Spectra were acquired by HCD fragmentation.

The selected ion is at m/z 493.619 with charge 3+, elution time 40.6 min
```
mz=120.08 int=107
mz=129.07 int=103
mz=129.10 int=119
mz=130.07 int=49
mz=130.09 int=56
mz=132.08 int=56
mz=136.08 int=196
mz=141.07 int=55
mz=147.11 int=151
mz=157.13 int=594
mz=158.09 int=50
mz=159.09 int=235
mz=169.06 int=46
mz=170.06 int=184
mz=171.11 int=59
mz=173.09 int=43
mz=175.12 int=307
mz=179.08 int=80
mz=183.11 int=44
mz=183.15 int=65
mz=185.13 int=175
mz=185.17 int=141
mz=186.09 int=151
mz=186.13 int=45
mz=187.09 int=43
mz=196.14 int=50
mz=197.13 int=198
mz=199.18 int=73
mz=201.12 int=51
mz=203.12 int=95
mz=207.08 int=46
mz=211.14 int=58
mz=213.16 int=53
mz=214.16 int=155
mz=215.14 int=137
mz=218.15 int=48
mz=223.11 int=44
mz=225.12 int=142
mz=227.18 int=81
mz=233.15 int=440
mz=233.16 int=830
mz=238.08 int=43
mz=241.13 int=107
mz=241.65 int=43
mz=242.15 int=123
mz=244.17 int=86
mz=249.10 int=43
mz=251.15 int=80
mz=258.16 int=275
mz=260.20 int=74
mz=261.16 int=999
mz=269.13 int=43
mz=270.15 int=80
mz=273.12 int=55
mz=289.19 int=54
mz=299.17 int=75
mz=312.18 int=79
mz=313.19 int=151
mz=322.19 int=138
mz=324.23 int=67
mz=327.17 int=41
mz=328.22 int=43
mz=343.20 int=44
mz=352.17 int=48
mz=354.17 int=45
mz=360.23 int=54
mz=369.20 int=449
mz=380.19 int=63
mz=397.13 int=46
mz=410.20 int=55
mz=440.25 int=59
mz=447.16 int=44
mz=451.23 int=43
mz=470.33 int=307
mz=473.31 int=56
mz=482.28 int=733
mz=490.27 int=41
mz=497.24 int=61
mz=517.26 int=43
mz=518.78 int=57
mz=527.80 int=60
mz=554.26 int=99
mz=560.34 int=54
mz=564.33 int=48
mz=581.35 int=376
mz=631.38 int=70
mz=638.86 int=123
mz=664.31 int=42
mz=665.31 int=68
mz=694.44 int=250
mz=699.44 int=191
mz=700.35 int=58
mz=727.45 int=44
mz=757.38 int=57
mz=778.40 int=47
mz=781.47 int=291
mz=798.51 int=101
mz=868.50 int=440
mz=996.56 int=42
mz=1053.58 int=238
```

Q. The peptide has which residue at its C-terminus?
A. R, that is, arginine.

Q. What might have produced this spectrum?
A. ALQLGQSSLVLGHR
Certainty: very high
Alternatives: none found

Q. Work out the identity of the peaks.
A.
a2	157.13
y1-NH3	158.09
y1	175.12
b2	185.13
y4++	241.65
int GQS	273.12
int QLG	299.17
y2	312.18
b3	313.19
y3-NH3	352.17
y3	369.20
y4	482.28
y9-NH3++	490.27
y10-NH3++	518.78
y5-NH3	564.33
y5	581.35
y12-H2O++	638.86
y6	694.44
y7	781.47
y8	868.50
y9	996.56
y10	1053.58

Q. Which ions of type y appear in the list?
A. y1, y2, y3, y4, y5, y6, y7, y8, y9 and y10.

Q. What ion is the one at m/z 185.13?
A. m/z 185.13 is assigned as b2, that is, the first 2 residues (AL), charge 1+.

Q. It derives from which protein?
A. Nuclear pore membrane glycoprotein 210 (NUP210, Q8TEM1), residues 312 to 325.